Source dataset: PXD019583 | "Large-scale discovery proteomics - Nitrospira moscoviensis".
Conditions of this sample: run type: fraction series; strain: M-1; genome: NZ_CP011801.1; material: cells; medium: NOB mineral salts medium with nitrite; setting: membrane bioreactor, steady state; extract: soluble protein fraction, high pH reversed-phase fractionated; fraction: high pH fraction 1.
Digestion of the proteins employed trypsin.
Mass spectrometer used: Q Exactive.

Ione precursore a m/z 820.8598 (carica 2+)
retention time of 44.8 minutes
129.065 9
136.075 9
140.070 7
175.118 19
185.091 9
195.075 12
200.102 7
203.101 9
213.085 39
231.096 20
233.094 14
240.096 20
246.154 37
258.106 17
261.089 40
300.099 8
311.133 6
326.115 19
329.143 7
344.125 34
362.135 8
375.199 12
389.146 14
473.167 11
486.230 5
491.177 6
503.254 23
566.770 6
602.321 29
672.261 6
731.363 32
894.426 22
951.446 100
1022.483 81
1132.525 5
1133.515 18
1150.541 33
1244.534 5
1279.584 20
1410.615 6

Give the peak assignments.
| m/z | ion |
|---|---|
| 175.118 | y1 |
| 246.154 | y2 |
| 375.199 | y3 |
| 503.254 | y4 |
| 602.321 | y5 |
| 731.363 | y6 |
| 894.426 | y7 |
| 951.446 | y8 |
| 1022.483 | y9 |
| 1150.541 | y10 |
| 1279.584 | y11 |
| 1410.615 | y12 |
| 231.096 | b2 |
| 362.135 | b3 |
| 491.177 | b4 |
| 486.230 | y4-NH3 |
| 1132.525 | y10-H2O |
| 1133.515 | y10-NH3 |
| 566.770 | y10-H2O 2+ |
| 213.085 | b2-H2O |
| 344.125 | b3-H2O |
| 473.167 | b4-H2O |
| 672.261 | b6-H2O |
| 203.101 | a2 |
| 129.065 | AG internal |
| 200.102 | QA internal |
| 233.094 | TM internal |
| 240.096 | EQ-H2O internal |
| 258.106 | EQ internal |
| 261.089 | ME internal |
| 311.133 | EQA-H2O internal |
| 329.143 | EQA internal |
| 389.146 | MEQ internal |
| 136.075 | immonium Y |

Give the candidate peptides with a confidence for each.
ETMEQAGYEVQEAR
Reliability: 99%

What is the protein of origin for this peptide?
Signal transduction response regulator, receiver domain (NITMOv2_0172, A0A0K2G7M4), residues 19 to 32.

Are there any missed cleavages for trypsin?
No.

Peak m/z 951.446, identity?
The peak at m/z 951.446 is y8: the last 8 residues (GYEVQEAR), charge 1+.

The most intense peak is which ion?
That's y8 at m/z 951.446, in other words the last 8 residues (GYEVQEAR), charge 1+.